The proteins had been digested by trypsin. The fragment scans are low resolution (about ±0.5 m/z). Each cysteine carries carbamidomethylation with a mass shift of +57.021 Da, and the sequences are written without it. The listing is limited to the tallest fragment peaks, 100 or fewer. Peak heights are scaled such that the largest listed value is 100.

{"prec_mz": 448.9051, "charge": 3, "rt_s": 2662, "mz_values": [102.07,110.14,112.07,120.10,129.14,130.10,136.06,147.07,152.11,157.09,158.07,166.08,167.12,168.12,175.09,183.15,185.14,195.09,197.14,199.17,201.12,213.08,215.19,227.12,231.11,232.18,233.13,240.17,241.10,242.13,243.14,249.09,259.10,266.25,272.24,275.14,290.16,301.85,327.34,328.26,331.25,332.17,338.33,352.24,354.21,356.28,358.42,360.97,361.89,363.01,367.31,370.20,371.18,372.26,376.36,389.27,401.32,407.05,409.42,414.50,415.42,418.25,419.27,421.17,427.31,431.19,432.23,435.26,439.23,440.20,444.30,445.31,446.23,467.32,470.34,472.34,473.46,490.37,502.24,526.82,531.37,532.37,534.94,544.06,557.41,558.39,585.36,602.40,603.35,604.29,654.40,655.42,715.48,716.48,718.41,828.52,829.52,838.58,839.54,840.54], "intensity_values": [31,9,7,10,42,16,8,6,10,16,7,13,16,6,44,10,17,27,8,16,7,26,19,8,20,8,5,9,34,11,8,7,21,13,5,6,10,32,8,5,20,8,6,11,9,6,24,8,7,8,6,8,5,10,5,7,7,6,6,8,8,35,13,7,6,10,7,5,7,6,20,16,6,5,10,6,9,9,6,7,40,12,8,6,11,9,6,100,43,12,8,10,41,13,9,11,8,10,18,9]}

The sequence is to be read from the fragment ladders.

A precursor at m/z 448.9051 with charge 3+ means a neutral mass of 1343.693 Da.

With water plus a proton (19.018) as the starting point, the y ladder from the C-terminus reads:
y1 175.09: +156.07 = R
y2 290.16: +115.07 = D
y3 418.25: +128.09 = K/Q
y4 531.37: +113.12 = L/I
y5 602.40: +71.03 = A
y6 715.48: +113.08 = L/I
y7 828.52: +113.04 = L/I
What remains between the final y ion and the whole peptide (MH+)? 516.18 = an open gap

Result: {516.18}LLAL(K/Q)DR, incomplete where a mass is shown. Leu and Ile weigh the same, so both are written L.

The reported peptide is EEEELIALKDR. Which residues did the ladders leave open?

EEEE accounts for the 516.18 gap (calc. 516.170).
Its calculated mass is 1343.693 Da, and the precursor gives 1343.693.

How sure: very strong, 99%
Peaks accounted for: 175.09 -> y1, 290.16 -> y2, 418.25 -> y3, 531.37 -> y4, 602.40 -> y5, 301.85 -> y5(2+), 715.48 -> y6, 358.42 -> y6(2+), 828.52 -> y7, 259.10 -> b2, 372.26 -> b6(2+), 157.09 -> y1-H2O, 241.10 -> b2-H2O, 102.07 -> a1, 231.11 -> a2, 419.27 -> y3+i, 532.37 -> y4+i, 603.35 -> y5+i, 716.48 -> y6+i, 829.52 -> y7+i